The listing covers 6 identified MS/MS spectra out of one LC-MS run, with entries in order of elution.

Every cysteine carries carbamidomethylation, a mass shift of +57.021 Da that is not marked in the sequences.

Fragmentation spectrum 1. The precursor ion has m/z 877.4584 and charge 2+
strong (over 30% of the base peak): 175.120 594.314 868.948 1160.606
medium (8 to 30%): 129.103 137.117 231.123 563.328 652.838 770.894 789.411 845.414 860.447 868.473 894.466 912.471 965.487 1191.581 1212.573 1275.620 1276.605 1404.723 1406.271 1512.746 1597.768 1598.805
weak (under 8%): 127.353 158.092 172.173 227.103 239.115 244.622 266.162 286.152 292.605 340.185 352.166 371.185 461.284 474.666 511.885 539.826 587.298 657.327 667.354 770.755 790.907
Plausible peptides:
1. RGHKDTAQAPEIFQR (prob. 99%)
Organism: Homo sapiens
Matched peaks: 868.95 = parent-NH3(2+), 594.31 = b5, 1160.61 = y10, 175.12 = y1, 860.45 = y7, 563.33 = y4, 1191.58 = b11, 965.49 = b9, 1275.62 = y11, 652.84 = b12(2+), 894.47 = b8, 770.89 = y13(2+), 789.41 = y6, 790.91 = y14-NH3(2+), 340.19 = int PEI, 227.10 = int PE, 587.30 = b11-H2O(2+), 286.15 = y2-NH3, 266.16 = int HK, 158.09 = y1-NH3

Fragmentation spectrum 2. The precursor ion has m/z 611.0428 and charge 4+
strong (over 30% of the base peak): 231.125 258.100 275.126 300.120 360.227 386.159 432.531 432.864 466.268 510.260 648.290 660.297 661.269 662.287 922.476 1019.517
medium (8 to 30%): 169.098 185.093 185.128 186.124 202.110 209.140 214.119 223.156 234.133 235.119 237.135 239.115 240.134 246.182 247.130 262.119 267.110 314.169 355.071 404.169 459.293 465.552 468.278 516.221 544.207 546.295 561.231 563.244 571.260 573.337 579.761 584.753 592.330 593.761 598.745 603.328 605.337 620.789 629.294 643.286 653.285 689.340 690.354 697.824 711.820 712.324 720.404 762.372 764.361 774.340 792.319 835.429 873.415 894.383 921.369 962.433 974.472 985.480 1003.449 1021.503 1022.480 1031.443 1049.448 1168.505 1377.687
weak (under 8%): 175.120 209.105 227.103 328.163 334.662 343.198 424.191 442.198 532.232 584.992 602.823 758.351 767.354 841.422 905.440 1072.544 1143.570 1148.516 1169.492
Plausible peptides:
1. HHEQEMEKHHVPSDFNVNVK (prob. 99%)
Organism: Homo sapiens
Matched peaks: 275.13 = b2, 1019.52 = y9, 922.48 = y8, 258.10 = b4-NH3(2+), 662.29 = b10(2+), 660.30 = int PSDFNV, 510.26 = y9(2+), 360.23 = y3, 661.27 = b5, 300.12 = int PSD, 386.16 = b3-H2O, 584.75 = b9-H2O(2+), 835.43 = y7, 561.23 = int PSDFN, 720.40 = y6, 712.32 = b11(2+) iso1, 247.13 = a2, 237.14 = int HV, 246.18 = y2, 1168.51 = b9-H2O, 593.76 = b9(2+), 711.82 = b11(2+), 186.12 = int NV-CO, 209.14 = int HV-CO, 1049.45 = b8, 185.09 = int PS, 267.11 = int HE, 262.12 = int FN, 404.17 = b3, 1031.44 = b8-H2O, 573.34 = y5, 459.29 = y4, 792.32 = b6, 214.12 = int NV, 516.22 = b8-H2O(2+), 921.37 = b7, 653.29 = b10-H2O(2+), 239.12 = int HE-CO, 328.16 = int NVN, 343.20 = y3-NH3, 1169.49 = b9-NH3, 905.44 = y8-NH3, 532.23 = b4

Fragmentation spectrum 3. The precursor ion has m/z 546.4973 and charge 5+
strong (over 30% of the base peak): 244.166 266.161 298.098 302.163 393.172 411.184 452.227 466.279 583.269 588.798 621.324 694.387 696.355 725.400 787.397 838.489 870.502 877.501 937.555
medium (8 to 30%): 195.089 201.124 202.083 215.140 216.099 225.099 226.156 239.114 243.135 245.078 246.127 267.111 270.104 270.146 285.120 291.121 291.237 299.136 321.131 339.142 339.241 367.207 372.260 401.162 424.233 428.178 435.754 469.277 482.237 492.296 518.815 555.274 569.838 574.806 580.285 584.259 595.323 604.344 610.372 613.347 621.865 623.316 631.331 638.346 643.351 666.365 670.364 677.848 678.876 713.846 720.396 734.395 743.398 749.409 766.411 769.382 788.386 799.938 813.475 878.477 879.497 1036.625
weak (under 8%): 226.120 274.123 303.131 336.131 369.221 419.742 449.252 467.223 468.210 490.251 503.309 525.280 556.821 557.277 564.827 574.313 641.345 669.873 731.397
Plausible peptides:
1. HCIPLKPSNELTNSTVVIDTHKPK (prob. 99%)
Organism: Homo sapiens
Matched peaks: 411.18 = b3, 298.10 = b2, 838.49 = y7, 725.40 = y6, 937.56 = y8, 393.17 = b3-H2O, 244.17 = y2, 621.32 = b5, 302.16 = b5-H2O(2+), 588.80 = b10(2+), 787.40 = b14-H2O(2+), 580.29 = b10-NH3(2+), 610.37 = y5, 428.18 = int PSNE, 285.12 = int TNS-H2O, 469.28 = y8(2+), 518.82 = y9(2+), 1036.63 = y9, 482.24 = int DTHK, 492.30 = y4-NH3, 604.34 = y11-NH3(2+), 749.41 = b6, 299.14 = int PSN, 339.24 = int PLK, 372.26 = y3, 226.16 = y2-H2O, 720.40 = y13(2+), 270.10 = a2, 731.40 = b6-H2O, 303.13 = int TNS, 669.87 = y12(2+), 419.74 = y7(2+)

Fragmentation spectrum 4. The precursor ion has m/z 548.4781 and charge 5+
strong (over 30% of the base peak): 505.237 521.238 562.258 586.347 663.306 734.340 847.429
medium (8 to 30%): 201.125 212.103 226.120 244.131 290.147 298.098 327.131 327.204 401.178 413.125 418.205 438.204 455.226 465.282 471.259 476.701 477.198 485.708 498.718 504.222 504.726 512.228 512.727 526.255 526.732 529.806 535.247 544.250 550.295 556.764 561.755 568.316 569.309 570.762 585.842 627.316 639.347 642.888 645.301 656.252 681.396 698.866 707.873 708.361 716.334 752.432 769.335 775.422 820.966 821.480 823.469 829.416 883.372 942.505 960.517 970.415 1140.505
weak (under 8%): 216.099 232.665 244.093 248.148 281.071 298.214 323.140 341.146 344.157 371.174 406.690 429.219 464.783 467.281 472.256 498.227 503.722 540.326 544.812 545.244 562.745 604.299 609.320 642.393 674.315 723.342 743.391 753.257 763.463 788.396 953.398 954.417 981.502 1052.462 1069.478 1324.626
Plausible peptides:
1. CHDKDINSVAIAPNDKLLATGSQDR (prob. 99%)
Organism: Homo sapiens
Matched peaks: 562.26 = y5, 663.31 = y6, 505.24 = y4, 734.34 = y7, 847.43 = y8, 716.33 = y7-H2O, 455.23 = int PNDK, 418.21 = y3, 570.76 = b10(2+), 829.42 = y8-H2O, 290.15 = y2, 212.10 = int PN, 298.10 = b2, 327.13 = int PND, 1140.51 = b10, 960.52 = y9, 485.71 = b8(2+), 544.25 = y5-H2O, 561.76 = b10-H2O(2+), 477.20 = b8-NH3(2+), 883.37 = b7, 401.18 = y3-NH3, 476.70 = b8-H2O(2+), 769.34 = b6, 707.87 = y13(2+), 698.87 = y13-H2O(2+), 942.51 = y9-H2O, 656.25 = b5, 681.40 = int PNDKLL, 970.42 = b8, 645.30 = y6-H2O, 535.25 = b9(2+), 244.13 = int DK, 413.13 = b3, 526.73 = b9-NH3(2+), 471.26 = int KDIN, 1069.48 = b9, 244.09 = int QD, 216.10 = int SQ, 743.39 = y14(2+), 298.21 = int LLA, 1324.63 = b12, 544.81 = y10(2+), 472.26 = y13(3+), 1052.46 = b9-NH3

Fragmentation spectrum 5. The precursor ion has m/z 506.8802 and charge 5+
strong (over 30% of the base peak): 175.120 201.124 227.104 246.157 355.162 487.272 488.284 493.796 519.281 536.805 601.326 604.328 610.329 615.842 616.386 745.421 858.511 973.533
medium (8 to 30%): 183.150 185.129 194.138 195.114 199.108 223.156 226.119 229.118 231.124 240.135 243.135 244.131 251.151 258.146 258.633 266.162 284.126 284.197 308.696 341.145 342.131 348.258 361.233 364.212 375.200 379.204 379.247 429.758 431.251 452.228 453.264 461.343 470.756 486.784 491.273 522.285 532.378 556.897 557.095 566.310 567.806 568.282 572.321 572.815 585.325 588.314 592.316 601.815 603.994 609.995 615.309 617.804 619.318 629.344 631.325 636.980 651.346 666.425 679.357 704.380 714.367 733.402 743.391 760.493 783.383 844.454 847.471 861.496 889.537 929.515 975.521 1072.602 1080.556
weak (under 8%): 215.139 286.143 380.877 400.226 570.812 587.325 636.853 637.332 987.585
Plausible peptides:
1. KHLKPEQPADGVSAVDLEKLEAR (prob. 99%)
Organism: Homo sapiens
Matched peaks: 615.84 = y11(2+), 616.39 = y5, 973.53 = y8, 745.42 = y6, 201.12 = int DL-CO, 488.28 = y4, 536.81 = y9(2+), 487.27 = y8(2+), 246.16 = y2, 858.51 = y7, 601.33 = b11(2+), 175.12 = y1, 227.10 = int PE, 355.16 = int PEQ, 199.11 = int PE-CO, 284.13 = int PAD, 379.25 = b3, 572.32 = y10(2+), 572.82 = b10(2+), 429.76 = y7(2+), 375.20 = y3, 861.50 = b7, 1072.60 = y9, 431.25 = b7(2+), 240.14 = int EK-H2O, 251.15 = int HL, 229.12 = int DL, 361.23 = b3-H2O, 244.13 = int GVS, 592.32 = b11-H2O(2+), 258.15 = int EK, 266.16 = b2, 308.70 = y5(2+), 226.12 = int QP, 223.16 = int HL-CO, 341.15 = int PADG, 243.14 = int LE, 364.21 = y6-H2O(2+), 286.14 = int AVD, 215.14 = int LE-CO

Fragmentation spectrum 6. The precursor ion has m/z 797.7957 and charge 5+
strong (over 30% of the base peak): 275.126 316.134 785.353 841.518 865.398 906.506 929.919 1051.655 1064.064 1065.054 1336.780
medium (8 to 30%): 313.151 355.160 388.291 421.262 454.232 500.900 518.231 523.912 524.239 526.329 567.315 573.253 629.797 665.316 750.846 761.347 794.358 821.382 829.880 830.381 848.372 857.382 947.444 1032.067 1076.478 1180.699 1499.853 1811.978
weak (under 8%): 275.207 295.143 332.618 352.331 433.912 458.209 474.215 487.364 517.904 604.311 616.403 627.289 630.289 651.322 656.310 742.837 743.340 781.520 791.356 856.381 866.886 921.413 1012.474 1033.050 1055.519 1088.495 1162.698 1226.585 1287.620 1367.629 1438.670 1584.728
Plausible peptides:
1. HHPSNKEEEGLANGSAAEPAM(ox)PNTYGVEPLPQEVLKK (prob. 99%)
Organism: Homo sapiens
Matched peaks: 841.52 = y7, 275.13 = b2, 1051.66 = y9, 906.51 = y16(2+), 316.13 = int PAM(ox), 1064.06 = y19(2+), 929.92 = b18(2+), 1336.78 = y12, 785.35 = b15-H2O(2+), 865.40 = b17(2+), 830.38 = b7, 1180.70 = y10, 1811.98 = y16, 421.26 = y7(2+), 629.80 = b11(2+), 454.23 = int PQEV, 355.16 = int PQE, 829.88 = b16(2+), 1032.07 = y19-CH4SO(2+), 665.32 = b12(2+), 388.29 = y3, 313.15 = int PNT, 794.36 = b15(2+), 567.32 = int PQEVL, 750.85 = b14(2+), 1499.85 = y13, 526.33 = y9(2+), 500.90 = b14(3+), 573.25 = b5, 856.38 = b17-H2O(2+), 1088.50 = b9, 921.41 = b18-NH3(2+), 487.36 = y4, 1162.70 = y10-H2O, 656.31 = b12-H2O(2+), 616.40 = y5, 295.14 = int PNT-H2O, 275.21 = y2

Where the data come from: Sample origin: Homo sapiens. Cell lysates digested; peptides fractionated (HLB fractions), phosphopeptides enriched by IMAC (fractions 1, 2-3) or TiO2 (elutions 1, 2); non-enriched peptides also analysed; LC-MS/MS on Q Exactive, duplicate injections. Sample conditions: material: cultured colon cancer cells; method: Q Exactive LC-MS/MS. Protease for the digest: trypsin. Fragmented by HCD.